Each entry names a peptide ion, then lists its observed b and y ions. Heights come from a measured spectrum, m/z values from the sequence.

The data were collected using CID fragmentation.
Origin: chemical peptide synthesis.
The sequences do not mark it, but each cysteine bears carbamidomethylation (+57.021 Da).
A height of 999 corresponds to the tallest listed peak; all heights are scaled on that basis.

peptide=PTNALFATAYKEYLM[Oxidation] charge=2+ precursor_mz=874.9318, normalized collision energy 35
279.137	121	y2
313.151	106	b3
384.188	197	b4
442.201	61	y3
467.223	15	y7(2+)
497.272	272	b5
517.747	45	y8(2+)
553.265	61	y9(2+)
571.243	121	y4
626.800	136	y10(2+)
644.340	333	b6
654.335	136	b12(2+)
683.342	30	y11(2+)
699.338	484	y5
715.377	303	b7
718.860	121	y12(2+)
735.867	379	b13(2+)
775.882	61	y13(2+)
792.409	439	b14(2+)
816.425	272	b8
826.405	76	y14(2+)
862.401	651	y6
887.462	91	b9
933.439	605	y7
1034.486	848	y8
1050.526	303	b10
1105.523	908	y9
1178.620	106	b11
1252.592	999	y10
1307.663	257	b12
1365.676	212	y11
1436.713	76	y12
1470.726	484	b13
1550.756	30	y13
1583.810	560	b14

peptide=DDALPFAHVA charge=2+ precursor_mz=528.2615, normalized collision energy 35
231.061	30	b2
302.098	290	b3
326.182	20	y3
397.219	30	y4
415.182	549	b4
483.738	50	b9(2+)
512.235	10	b5
641.341	999	y6
730.341	20	b7
754.425	50	y7
825.462	30	y8

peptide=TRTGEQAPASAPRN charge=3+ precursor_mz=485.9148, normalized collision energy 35
337.167	30	b6(2+)
356.690	999	y7(2+)
359.204	30	b3
372.685	380	b7(2+)
386.215	200	y3
392.209	90	y8(2+)
421.212	80	b8(2+)
456.730	120	b9(2+)
457.252	160	y4
500.246	80	b10(2+)
535.765	290	b11(2+)
544.284	120	y5
545.268	40	b5
615.321	50	y6
662.342	50	b13(2+)
673.326	40	b6
712.374	260	y7
744.363	390	b7

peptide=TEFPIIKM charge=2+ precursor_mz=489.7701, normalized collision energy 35
150.058	20	y1
231.098	589	b2
278.153	190	y2
301.191	10	y5(2+)
374.725	130	y6(2+)
378.166	240	b3
391.237	50	y3
415.245	60	b7(2+)
475.219	30	b4
504.321	20	y4
588.303	40	b5
601.374	559	y5
701.387	280	b6
748.443	999	y6
829.482	70	b7

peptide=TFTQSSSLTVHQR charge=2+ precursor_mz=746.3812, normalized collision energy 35
249.123	70	b2
303.178	160	y2
350.171	30	b3
377.222	10	y6(2+)
440.236	729	y3
464.254	10	y8(2+)
478.230	30	b4
507.770	40	y9(2+)
539.305	340	y4
565.262	60	b5
571.799	140	y10(2+)
595.296	110	b11(2+)
622.323	999	y11(2+)
640.353	629	y5
652.294	20	b6
695.857	110	y12(2+)
739.326	20	b7
753.437	250	y6
840.469	470	y7
852.410	40	b8
927.501	569	y8
953.457	40	b9
1014.533	729	y9
1052.526	30	b10
1142.591	190	y10
1189.585	250	b11
1243.639	180	y11
1317.643	100	b12

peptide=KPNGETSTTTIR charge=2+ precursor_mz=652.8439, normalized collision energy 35
226.155	130	b2
288.203	40	y2
340.198	30	b3
389.251	70	y3
490.298	60	y4
509.246	30	b10(2+)
526.262	110	b5
540.270	20	y10(2+)
588.796	999	y11(2+)
591.346	110	y5
627.310	70	b6
678.378	190	y6
714.342	20	b7
779.426	559	y7
815.389	30	b8
908.468	190	y8
916.437	40	b9
965.490	549	y9
1017.485	40	b10
1079.533	719	y10
1130.569	120	b11
1176.585	539	y11

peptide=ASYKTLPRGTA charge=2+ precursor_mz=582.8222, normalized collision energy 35
276.145	20	b5(2+)
322.140	10	b3
404.225	20	y4
422.256	180	y8(2+)
450.235	80	b4
459.264	70	b8(2+)
487.775	10	b9(2+)
501.278	450	y5
503.788	250	y9(2+)
538.298	100	b10(2+)
547.304	200	y10(2+)
551.282	170	b5
614.362	260	y6
664.366	130	b6
715.410	999	y7
761.419	10	b7
843.505	130	y8
1006.568	20	y9

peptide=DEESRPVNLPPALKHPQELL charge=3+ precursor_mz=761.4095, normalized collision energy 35
245.186	30	y2
374.229	10	y3
464.212	50	b8(2+)
489.293	10	y8(2+)
502.287	20	y4
520.754	270	b9(2+)
569.280	130	b10(2+)
573.338	110	y10(2+)
599.340	180	y5
617.253	80	b5
621.864	999	y11(2+)
653.325	50	b12(2+)
678.406	30	y12(2+)
709.867	50	b13(2+)
714.305	20	b6
735.427	20	y13(2+)
736.399	80	y6
813.374	50	b7
833.488	450	y15(2+)
842.444	60	b15(2+)
864.494	70	y7
890.971	20	b16(2+)
911.539	30	y16(2+)
927.417	160	b8
955.000	170	b17(2+)
977.578	70	y8
1019.521	150	b18(2+)
1040.501	729	b9
1048.615	50	y9
1076.063	150	b19(2+)
1145.668	270	y10
1242.720	140	y11
1418.727	10	b13

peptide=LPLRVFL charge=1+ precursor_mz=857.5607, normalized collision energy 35
324.228	50	b3
480.329	500	b4
534.340	390	y4
579.398	150	b5
647.424	90	y5
726.466	460	b6
744.477	999	y6